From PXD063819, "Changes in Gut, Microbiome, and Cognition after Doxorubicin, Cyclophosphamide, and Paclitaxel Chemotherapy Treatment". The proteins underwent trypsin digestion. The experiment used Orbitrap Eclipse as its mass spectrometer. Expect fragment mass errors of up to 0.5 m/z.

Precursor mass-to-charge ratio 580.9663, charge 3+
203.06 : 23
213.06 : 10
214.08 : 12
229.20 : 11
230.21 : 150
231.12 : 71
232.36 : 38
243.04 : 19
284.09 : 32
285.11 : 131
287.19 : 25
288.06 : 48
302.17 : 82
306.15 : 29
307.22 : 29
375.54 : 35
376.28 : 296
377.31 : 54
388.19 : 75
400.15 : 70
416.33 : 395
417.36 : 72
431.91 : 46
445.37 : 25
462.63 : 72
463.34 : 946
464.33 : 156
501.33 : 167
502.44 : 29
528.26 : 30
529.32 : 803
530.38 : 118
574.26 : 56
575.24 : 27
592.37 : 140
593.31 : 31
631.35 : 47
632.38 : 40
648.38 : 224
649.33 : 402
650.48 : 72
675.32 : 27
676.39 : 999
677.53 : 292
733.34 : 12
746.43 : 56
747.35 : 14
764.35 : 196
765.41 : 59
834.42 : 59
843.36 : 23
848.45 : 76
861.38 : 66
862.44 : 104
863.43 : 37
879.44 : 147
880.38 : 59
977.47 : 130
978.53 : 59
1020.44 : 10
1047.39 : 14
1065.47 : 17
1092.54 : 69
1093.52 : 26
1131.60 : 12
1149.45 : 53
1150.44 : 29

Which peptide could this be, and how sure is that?
- [TMT6plex]-GELFWDDGESK[TMT6plex], probability 0.99

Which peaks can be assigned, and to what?
* 287.19 = b1
* 376.28 = y1
* 377.31 = y1 isotope
* 388.19 = a2
* 416.33 = b2
* 417.36 = b2 isotope
* 445.37 = y2-H2O
* 463.34 = y2
* 464.33 = y2 isotope
* 501.33 = a3
* 529.32 = b3
* 530.38 = b3 isotope
* 592.37 = y3
* 593.31 = y3 isotope
* 648.38 = a4
* 649.33 = y4
* 650.48 = y4 isotope
* 676.39 = b4
* 677.53 = b4 isotope
* 746.43 = y5-H2O
* 747.35 = y5-H2O isotope
* 764.35 = y5
* 765.41 = y5 isotope
* 861.38 = y6-H2O
* 862.44 = b5
* 863.43 = b5 isotope
* 879.44 = y6
* 880.38 = y6 isotope
* 977.47 = b6
* 978.53 = b6 isotope
* 1065.47 = y7
* 1092.54 = b7
* 1093.52 = b7 isotope
* 1149.45 = b8
* 1150.44 = b8 isotope

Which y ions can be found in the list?
y1, y2, y3, y4, y5, y6 and y7.

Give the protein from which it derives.
Sucrase-isomaltase, intestinal (Mgam, A0A571BF69), residues 826 to 836; the same sequence is also encoded elsewhere (other genes: 1).